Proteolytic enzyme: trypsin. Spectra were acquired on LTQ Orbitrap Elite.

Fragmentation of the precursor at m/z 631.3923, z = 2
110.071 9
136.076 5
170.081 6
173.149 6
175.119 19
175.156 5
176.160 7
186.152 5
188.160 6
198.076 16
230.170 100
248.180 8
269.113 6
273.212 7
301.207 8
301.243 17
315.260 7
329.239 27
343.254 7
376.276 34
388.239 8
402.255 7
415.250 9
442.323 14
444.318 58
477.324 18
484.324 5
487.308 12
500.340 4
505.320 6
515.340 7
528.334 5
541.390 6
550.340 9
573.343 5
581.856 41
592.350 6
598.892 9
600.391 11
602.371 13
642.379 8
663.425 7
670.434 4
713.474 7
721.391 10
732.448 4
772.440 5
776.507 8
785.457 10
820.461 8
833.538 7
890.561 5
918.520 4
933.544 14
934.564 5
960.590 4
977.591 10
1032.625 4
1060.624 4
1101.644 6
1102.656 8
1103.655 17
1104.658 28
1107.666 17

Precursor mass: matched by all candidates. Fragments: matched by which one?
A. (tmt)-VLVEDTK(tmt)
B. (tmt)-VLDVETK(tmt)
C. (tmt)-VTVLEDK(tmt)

Option: A; peptide: (tmt)-VLVEDTK(tmt). Matched b and y ions stand at 11 for A, 7 for B and 3 for C.

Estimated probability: 99%
Matched peaks: 230.170 intact tag; 301.243 a1; 329.239 b1; 376.276 y1; 442.323 b2; 477.324 y2; 541.390 b3; 592.350 y3; 670.434 b4; 721.391 y4; 785.457 b5; 820.461 y5; 933.544 y6